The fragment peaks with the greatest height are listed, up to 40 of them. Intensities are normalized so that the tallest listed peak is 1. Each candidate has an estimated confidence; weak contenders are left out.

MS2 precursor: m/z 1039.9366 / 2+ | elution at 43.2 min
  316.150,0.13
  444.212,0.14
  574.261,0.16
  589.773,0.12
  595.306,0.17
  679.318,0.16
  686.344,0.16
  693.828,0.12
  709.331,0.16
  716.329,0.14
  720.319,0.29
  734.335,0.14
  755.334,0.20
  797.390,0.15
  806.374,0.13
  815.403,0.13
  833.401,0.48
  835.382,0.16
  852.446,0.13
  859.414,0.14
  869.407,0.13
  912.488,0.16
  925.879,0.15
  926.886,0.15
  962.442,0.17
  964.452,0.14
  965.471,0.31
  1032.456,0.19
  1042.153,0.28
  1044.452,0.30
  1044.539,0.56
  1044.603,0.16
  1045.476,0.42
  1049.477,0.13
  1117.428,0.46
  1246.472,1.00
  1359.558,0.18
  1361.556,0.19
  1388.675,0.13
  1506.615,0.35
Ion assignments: 595.306 [y5], 755.334 [y6 +C[Carbamidomethyl]], 1117.428 [y9 +SC[Carbamidomethyl]D], 1246.472 [y10 +E], 1359.558 [y11 +I], 1506.615 [y12 +F], 925.879 [y15++ +SQE], 316.150 [b3 +VES], 444.212 [b4 +Q], 720.319 [b6 +EF], 833.401 [b7 +I], 962.442 [b8 +E], 1049.477 [b9 +S], 1032.456 [b9-NH3]
First choice: VESQEFIESC[Carbamidomethyl]DC[Carbamidomethyl]GDYLK, 0.99
Modifications: carbamidomethylation on C10 and carbamidomethylation on C12
Molecular formula: C87H131N21O34S2
Calculated monoisotopic mass: 2077.8609 Da
Intensity explained: 45%
Backbone bonds with an ion: 10 of 16
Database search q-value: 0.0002
Protein: Cullin-3A (CUL3A, Q9ZVH4)
Residues: 210-226
Observed mass: 2077.859 Da
Order taken from the database: V1-E2, C10-D11, G13-K17

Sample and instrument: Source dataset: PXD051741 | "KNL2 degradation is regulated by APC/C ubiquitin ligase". The material is from Arabidopsis thaliana. The sample: extract: IgG bead affinity purification, in-gel tryptic digest. Protease: trypsin. Acquisition was done on maXis.